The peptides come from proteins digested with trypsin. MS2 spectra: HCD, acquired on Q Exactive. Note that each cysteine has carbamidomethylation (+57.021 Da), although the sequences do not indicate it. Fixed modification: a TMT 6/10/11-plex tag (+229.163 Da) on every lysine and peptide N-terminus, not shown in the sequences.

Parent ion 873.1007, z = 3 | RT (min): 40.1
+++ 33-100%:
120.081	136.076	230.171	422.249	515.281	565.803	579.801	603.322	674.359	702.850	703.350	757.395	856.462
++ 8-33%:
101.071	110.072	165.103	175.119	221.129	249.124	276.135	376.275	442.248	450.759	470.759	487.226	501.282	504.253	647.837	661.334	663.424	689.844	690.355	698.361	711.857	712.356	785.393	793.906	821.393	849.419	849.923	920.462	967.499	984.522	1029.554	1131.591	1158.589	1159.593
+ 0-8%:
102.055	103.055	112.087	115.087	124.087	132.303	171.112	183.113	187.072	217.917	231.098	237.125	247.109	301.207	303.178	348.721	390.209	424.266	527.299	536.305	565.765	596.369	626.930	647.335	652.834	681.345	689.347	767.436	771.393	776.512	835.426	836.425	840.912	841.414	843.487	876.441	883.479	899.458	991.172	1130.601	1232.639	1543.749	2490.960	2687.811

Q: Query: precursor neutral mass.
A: 2616.280 Da, obtained as 3 × (m/z − 1.00728).

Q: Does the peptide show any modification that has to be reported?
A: Yes, it carries oxidation on M14.

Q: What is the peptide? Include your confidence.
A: RNLTEGEEYTFQVM(ox)AVNSAGR
Probability correct: 99%
Other contenders: none

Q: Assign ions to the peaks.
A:
ion	m/z
y1	175.119
y3	303.178
y4	390.209
y5	504.253
y6	603.322
y7	674.359
y8	821.393
y9	920.462
b5	843.487
b5²⁺	422.249
b6²⁺	450.759
b7	1029.554
b7²⁺	515.281
b8	1158.589
b8²⁺	579.801
b9²⁺	661.334
b10²⁺	711.857
b11²⁺	785.393
b12²⁺	849.419
y5-NH3	487.226
y8-CH4SO	757.395
y9-CH4SO	856.462
y10-CH4SO	984.522
y11-CH4SO	1131.591
y12-CH4SO	1232.639
b3-NH3	596.369
b4-H2O²⁺	348.721
b6-NH3	883.479
b6-NH3²⁺	442.248
b10-H2O²⁺	702.850
b10-NH3²⁺	703.350
b12-NH3²⁺	840.912
a8	1130.601
int AV	171.112
int EG	187.072
int TF-CO	221.129
int TE	231.098
int TF	249.124
int FQ	276.135
Imm-Q	101.071
Imm-E	102.055
Imm-R-NH3	112.087
Imm-F	120.081
Imm-Y	136.076
whole tag	230.171
b10²⁺ iso1	712.356
b12-NH3²⁺ iso1	841.414
b12²⁺ iso1	849.923